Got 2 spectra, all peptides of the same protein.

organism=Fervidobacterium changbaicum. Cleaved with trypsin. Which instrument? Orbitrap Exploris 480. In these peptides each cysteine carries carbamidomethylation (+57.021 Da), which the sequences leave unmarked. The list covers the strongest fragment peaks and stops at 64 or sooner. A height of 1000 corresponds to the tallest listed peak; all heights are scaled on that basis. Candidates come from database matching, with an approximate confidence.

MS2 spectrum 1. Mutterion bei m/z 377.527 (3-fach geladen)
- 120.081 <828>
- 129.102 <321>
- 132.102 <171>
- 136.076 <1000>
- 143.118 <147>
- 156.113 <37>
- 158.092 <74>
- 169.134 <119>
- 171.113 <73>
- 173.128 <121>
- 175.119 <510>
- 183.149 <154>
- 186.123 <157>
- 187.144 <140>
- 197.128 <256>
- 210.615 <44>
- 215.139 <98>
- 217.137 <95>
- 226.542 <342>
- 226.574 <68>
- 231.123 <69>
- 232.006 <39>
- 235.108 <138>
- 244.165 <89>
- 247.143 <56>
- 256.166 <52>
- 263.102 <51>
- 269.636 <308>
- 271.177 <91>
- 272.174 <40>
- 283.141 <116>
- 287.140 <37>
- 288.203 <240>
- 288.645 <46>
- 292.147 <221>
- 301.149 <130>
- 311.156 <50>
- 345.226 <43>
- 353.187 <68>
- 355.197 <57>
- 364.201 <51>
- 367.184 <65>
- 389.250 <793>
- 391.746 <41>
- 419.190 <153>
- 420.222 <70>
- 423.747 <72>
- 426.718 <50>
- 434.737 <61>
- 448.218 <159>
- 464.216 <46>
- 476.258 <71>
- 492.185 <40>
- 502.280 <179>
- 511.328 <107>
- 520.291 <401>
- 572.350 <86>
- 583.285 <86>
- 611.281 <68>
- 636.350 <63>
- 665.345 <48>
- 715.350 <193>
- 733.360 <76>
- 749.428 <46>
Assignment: GKDFYMTLR (prob. 99%)
Ion assignments: 136.076 Imm-Y, 120.081 Imm-F, 389.250 y3, 175.119 y1, 520.291 y4, 197.128 int(TL-H2O), 288.203 y2, 502.280 y4-H2O, 448.218 b4, 186.123 b2, 187.144 int(TL-CO), 235.108 int(DF-CO), 301.149 b3, 283.141 b3-H2O, 215.139 int(TL), 271.177 y2-NH3, 583.285 a5, 158.092 y1-NH3, 420.222 a4, 611.281 b5, 263.102 int(DF), 665.345 y5-H2O

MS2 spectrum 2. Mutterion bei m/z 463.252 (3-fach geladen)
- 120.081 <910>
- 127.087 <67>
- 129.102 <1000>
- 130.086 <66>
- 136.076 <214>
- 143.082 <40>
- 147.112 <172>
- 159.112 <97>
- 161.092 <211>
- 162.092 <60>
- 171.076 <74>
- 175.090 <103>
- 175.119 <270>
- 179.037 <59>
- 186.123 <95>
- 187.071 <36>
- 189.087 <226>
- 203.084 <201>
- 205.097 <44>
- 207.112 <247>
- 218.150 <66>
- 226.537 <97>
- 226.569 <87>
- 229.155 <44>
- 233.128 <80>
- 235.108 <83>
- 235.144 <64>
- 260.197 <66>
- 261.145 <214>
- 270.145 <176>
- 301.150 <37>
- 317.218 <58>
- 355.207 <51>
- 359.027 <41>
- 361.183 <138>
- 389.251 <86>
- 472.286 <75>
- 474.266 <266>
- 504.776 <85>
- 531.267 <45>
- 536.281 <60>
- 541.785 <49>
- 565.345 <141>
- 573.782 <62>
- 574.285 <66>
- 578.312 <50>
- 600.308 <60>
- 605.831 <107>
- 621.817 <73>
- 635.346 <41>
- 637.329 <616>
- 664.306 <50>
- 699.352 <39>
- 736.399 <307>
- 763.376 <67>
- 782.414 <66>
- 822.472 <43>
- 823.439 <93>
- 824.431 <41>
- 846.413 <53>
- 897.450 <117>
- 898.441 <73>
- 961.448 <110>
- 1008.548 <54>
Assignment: LKGKDFYM[Oxidation]TLR (prob. 99%)
Ion assignments: 120.081 Imm-F, 175.119 y1, 136.076 Imm-Y, 897.450 y7-CH4SO, 961.448 y7, 186.123 y3-H2O++, 389.251 y3, 472.286 y4-CH4SO, 574.285 y9++ M+1, 782.414 y6-CH4SO, 573.782 y9++, 536.281 y4, 846.413 y6, 541.785 y9-CH4SO++, 635.346 y5-CH4SO, 699.352 y5, 301.150 int(GKD)

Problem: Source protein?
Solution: Glutamate--tRNA ligase (gltX, A0ABX5QQB2).

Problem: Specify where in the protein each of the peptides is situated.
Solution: LKGKDFYMTLR (428-438), GKDFYMTLR (430-438).

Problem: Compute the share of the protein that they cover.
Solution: 11/472 residues (2%).